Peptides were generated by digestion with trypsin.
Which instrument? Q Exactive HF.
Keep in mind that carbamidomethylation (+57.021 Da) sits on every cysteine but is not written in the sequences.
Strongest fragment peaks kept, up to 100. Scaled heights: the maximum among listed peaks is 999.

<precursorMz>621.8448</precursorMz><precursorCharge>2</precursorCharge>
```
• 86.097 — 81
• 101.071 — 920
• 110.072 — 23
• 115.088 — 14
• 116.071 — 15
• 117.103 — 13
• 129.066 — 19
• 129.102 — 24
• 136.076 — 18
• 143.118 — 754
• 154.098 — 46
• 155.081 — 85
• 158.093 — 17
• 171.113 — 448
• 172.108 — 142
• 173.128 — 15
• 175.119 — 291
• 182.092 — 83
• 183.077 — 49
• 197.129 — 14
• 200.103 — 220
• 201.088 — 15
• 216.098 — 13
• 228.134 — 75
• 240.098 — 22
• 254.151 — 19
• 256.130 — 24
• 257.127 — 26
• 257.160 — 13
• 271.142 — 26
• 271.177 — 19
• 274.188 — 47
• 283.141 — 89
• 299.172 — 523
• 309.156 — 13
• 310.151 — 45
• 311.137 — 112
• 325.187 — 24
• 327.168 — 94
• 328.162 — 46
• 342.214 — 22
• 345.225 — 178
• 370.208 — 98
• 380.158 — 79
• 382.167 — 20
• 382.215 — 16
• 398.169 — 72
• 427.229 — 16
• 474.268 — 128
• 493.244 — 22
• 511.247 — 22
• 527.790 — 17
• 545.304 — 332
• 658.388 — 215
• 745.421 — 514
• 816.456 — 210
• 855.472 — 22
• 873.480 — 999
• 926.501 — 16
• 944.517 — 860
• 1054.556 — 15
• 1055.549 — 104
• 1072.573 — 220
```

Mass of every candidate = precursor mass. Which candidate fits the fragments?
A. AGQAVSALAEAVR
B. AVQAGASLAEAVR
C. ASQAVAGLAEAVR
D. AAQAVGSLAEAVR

The answer is AVQAGASLAEAVR, option B.

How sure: almost certain
Peaks accounted for: 86.097: immonium L/I, 101.071: immonium Q, 129.066: internal AG, 143.118: a2, 158.093: y1-NH3, 171.113: b2, 172.108: internal QA-CO, 175.119: y1, 183.077: internal AE-H2O, 200.103: internal QA, 201.088: internal AE, 216.098: internal GAS, 228.134: internal VQ, 257.160: y2-NH3, 271.177: a3, 274.188: y2, 299.172: b3, 328.162: internal QAGA, 342.214: a4, 345.225: y3, 370.208: b4, 427.229: b5, 474.268: y4, 527.790: y11-H2O(2+), 545.304: y5, 658.388: y6, 745.421: y7, 816.456: y8, 855.472: y9-H2O, 873.480: y9, 926.501: y10-H2O, 944.517: y10, 1054.556: y11-H2O, 1055.549: y11-NH3, 1072.573: y11